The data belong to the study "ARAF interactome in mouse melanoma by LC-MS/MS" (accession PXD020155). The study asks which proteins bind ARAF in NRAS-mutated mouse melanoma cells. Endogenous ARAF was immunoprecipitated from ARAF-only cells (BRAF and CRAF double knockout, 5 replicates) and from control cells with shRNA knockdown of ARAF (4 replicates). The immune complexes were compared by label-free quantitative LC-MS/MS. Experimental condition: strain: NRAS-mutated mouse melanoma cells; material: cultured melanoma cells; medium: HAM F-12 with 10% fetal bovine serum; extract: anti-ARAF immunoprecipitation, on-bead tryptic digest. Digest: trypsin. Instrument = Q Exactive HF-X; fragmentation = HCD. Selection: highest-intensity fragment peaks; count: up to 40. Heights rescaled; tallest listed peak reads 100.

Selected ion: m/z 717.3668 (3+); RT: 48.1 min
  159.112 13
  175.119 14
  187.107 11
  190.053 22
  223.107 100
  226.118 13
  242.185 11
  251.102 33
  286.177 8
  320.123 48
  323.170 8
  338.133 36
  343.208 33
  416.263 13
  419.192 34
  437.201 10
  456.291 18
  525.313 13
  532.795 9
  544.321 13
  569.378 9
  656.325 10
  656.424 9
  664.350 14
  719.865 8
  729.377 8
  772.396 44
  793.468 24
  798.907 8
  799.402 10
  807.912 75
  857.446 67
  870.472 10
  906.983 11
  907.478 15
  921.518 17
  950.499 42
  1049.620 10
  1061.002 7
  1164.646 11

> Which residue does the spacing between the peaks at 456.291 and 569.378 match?
The difference is 113.087, which corresponds to leucine or isoleucine (L/I), residue mass 113.084.

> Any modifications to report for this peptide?
None to report.

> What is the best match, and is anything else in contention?
SYSVVASEYDKQHSILPAR
Estimated probability: 0.99
Runners-up: none

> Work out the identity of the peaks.
SV-CO internal: 159.112
y1: 175.119
SV internal: 187.107
a2: 223.107
b2: 251.102
SVV internal: 286.177
b3-H2O: 320.123
b3: 338.133
y3: 343.208
b4-H2O: 419.192
b4: 437.201
y4: 456.291
y9^2: 525.313
y5: 569.378
y12-H2O^2: 719.865
y13^2: 772.396
y7: 793.468
y14-H2O^2: 798.907
y14-NH3^2: 799.402
y14^2: 807.912
y15^2: 857.446
y16^2: 906.983
y16^2 M+1: 907.478
y8: 921.518
y17^2: 950.499
y9: 1049.620
y10: 1164.646

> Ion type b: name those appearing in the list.
b2, b3 and b4.

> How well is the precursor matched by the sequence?
Theoretical m/z 717.3674; mass error -0.8 ppm.

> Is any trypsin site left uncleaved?
1 missed: after K11.

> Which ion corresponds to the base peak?
The peak at m/z 223.107 is assigned to a2, which represents the first 2 residues (SY), charge 1+, minus CO.